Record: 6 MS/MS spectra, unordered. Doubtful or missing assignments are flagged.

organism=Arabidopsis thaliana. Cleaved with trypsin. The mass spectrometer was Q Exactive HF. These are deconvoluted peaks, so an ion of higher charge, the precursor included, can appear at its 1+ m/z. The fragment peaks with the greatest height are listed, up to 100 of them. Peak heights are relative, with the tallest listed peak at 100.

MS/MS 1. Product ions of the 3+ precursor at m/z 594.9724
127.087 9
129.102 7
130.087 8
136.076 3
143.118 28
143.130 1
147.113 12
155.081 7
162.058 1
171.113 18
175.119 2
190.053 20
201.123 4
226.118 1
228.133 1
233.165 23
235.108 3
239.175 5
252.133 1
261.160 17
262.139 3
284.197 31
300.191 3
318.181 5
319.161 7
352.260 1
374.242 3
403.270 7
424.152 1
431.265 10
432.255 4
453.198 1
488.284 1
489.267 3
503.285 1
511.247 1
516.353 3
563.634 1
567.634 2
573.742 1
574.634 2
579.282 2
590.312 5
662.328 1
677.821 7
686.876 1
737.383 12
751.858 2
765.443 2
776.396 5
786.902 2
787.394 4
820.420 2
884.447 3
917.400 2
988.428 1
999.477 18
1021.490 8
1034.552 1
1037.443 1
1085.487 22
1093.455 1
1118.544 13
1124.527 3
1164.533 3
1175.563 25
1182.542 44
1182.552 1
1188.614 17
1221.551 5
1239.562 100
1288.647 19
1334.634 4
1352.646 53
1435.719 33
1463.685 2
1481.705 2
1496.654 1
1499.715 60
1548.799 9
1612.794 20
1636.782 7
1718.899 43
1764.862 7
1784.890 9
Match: unidentified
Neutral mass: 1781.895 Da

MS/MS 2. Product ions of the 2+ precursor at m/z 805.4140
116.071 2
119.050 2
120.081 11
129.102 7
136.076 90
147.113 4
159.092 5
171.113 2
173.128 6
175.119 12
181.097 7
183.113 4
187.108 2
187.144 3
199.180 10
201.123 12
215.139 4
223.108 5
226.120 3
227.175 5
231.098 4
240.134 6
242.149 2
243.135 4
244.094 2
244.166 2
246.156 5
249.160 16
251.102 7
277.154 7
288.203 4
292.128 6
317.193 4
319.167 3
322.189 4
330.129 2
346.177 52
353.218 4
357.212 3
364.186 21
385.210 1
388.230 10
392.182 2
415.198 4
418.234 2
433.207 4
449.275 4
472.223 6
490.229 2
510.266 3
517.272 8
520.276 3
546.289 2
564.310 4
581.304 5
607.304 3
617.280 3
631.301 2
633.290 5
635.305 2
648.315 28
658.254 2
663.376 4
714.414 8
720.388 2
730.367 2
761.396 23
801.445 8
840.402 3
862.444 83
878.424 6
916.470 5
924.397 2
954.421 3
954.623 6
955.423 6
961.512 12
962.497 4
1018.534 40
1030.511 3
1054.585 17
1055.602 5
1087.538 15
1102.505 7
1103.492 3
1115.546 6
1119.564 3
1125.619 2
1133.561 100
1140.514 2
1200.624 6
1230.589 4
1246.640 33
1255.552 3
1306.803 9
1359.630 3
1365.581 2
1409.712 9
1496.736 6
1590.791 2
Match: LSYLS(fo)GVTIMEAAAR - fairly confident, 90%
Mods: formylation on S5
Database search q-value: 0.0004
Neutral mass: 1608.813 Da
Identified fragments: y11 at 1133.561, immonium Y at 136.076, y8 at 862.444, b3-H2O at 346.177, y10 at 1018.534, y12 at 1246.640, y6 at 648.315, y7 at 761.396, b3 at 364.186, int YL-CO at 249.160, y9 at 961.512, b2 at 201.123, y1 at 175.119, y4 at 388.230, y13 at 1409.712, y5 at 517.272, int SY at 251.102, int YL at 277.154, y11-H2O at 1115.546, y14 at 1496.736, a2 at 173.128, y2 at 246.156, int SY-CO at 223.108, int TI at 215.139, b2-H2O at 183.113, y3 at 317.193, int TI-CO at 187.144, int YLS(fo) at 392.182, int LS(fo)GV at 385.210

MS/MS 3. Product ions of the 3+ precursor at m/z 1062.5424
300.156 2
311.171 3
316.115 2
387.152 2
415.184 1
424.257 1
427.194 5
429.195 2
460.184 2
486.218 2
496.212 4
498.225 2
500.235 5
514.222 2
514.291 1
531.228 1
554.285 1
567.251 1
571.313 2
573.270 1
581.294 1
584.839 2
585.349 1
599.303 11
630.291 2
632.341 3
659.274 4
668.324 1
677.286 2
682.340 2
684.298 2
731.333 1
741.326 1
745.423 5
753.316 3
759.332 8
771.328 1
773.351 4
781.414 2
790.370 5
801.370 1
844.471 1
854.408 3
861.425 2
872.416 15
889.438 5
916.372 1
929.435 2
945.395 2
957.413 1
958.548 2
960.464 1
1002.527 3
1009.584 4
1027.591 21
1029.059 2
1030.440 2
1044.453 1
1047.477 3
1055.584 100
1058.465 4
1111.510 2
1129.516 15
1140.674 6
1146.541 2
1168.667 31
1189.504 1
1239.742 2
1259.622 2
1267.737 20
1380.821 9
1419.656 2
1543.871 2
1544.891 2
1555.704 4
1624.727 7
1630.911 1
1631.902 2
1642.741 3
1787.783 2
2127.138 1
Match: LADEAVC(cam)IGEAPSNQSYLVIPNVLS(fo)AAISR - tentative, 45%; LADEAVC(cam)IGEAPSNQSYLVIPNVLSAAIS(fo)R - tentative, 40%
Neutral mass: 3184.605 Da
Identified fragments (top candidate): y10 at 1055.584, y11 at 1168.667, y12 at 1267.737, b8 at 872.416, b11 at 1129.516, b6 at 599.303, y13 at 1380.821, b7 at 759.332, b16-H2O at 1624.727, b5 at 500.235, y7 at 745.423, int PSNQ at 427.194, b10 at 1058.465, b15 at 1555.704, y6 at 632.341, b8-H2O at 854.408, int PNV at 311.171, b16 at 1642.741, b3 at 300.156, int ADE at 316.115, b17-H2O at 1787.783, y11^2 at 584.839, b4 at 429.195, int PSNQSY at 677.286, int ADEA at 387.152, y15+i at 1631.902, y14 at 1543.871, b9 at 929.435, int PSNQS at 514.222, b11-H2O at 1111.510, int EAVC(cam) at 460.184, y19^2 at 1029.059, y15 at 1630.911, b7-H2O at 741.326, int DEAV at 415.184, int VIPN at 424.257, b6-H2O at 581.294

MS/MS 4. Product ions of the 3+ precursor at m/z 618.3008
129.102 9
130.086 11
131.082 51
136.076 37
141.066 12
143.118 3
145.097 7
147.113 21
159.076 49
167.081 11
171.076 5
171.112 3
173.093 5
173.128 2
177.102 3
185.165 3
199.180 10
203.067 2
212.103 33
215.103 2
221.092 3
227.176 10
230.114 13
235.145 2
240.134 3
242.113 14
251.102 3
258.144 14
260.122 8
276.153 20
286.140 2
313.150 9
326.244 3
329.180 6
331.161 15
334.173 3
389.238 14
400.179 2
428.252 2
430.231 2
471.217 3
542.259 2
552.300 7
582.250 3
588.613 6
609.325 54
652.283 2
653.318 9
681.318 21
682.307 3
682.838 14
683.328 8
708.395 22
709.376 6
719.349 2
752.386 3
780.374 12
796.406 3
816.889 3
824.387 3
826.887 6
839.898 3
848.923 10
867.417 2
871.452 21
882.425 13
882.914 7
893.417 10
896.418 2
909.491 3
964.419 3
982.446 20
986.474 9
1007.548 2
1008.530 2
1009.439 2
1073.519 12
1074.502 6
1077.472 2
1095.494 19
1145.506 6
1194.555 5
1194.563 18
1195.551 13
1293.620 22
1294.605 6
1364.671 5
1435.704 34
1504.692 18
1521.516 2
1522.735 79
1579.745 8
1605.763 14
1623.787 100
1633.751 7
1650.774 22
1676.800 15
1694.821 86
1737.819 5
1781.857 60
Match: unidentified
Neutral mass: 1851.881 Da

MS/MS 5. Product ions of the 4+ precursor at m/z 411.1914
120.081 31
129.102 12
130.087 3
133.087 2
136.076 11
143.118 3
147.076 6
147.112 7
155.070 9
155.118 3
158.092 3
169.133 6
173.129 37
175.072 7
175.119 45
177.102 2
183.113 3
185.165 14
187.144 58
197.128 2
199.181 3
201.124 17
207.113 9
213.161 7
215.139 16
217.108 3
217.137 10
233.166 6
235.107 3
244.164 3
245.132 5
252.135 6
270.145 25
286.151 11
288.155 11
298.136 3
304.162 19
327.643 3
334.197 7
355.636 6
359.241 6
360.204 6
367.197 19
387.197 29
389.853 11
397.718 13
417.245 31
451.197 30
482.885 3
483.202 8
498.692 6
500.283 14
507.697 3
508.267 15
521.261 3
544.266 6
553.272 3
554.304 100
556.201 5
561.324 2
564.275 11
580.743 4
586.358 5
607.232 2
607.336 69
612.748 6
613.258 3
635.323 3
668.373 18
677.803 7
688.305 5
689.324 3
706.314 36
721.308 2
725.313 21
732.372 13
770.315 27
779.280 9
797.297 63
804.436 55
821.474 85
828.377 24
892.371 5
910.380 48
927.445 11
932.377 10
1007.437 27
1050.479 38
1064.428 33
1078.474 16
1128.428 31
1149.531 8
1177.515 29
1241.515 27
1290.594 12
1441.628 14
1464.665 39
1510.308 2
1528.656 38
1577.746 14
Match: LSSLLNEDPAIM(ox)ER and a calcium ion in place of two protons (+37.947 Da), position not fixed by the fragments - fairly confident, 90%
Neutral mass: 1640.736 Da
Identified fragments: b8 at 910.380, y1 at 175.119, y13-CH4SO at 1464.665, y13 at 1528.656, a10 at 1050.479, a2 at 173.129, y9-CH4SO at 1064.428, y9 at 1128.428, y3 at 451.197, y3-CH4SO at 387.197, y10-CH4SO at 1177.515, b9 at 1007.437, y10 at 1241.515, b3-H2O at 270.145, y2 at 304.162, y6-CH4SO at 668.373, b2 at 201.124, b10 at 1078.474, y12 at 1441.628, y4-CH4SO at 500.283, y6 at 732.372, y11-CH4SO at 1290.594, b3 at 288.155, y2-H2O at 286.151, y4 at 564.275, y11^2 at 677.803, y8-H2O^2 at 498.692, y10-NH3^2 at 612.748, b8-H2O at 892.371, y9-NH3^2 at 556.201, b2-H2O at 183.113, y5 at 635.323, y1-NH3 at 158.092, y8^2 at 507.697

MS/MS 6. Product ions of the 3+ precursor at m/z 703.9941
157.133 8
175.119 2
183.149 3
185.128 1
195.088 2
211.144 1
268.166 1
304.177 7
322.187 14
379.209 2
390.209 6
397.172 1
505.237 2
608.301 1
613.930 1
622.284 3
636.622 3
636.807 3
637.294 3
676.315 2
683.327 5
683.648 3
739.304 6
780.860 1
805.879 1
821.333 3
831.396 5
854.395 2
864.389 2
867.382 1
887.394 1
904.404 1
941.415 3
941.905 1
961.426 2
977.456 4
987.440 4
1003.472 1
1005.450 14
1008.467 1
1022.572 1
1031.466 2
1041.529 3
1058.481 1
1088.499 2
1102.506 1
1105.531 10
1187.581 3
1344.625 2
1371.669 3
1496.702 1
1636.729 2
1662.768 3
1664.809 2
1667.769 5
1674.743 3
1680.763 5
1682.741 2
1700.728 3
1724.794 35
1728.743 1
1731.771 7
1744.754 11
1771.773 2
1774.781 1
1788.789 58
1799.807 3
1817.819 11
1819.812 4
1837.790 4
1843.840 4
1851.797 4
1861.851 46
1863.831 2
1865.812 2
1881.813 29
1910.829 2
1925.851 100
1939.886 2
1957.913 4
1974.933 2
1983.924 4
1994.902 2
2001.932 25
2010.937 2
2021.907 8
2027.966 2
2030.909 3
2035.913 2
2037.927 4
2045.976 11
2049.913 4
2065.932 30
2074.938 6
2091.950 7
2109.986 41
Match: unassigned
Neutral mass: 2108.960 Da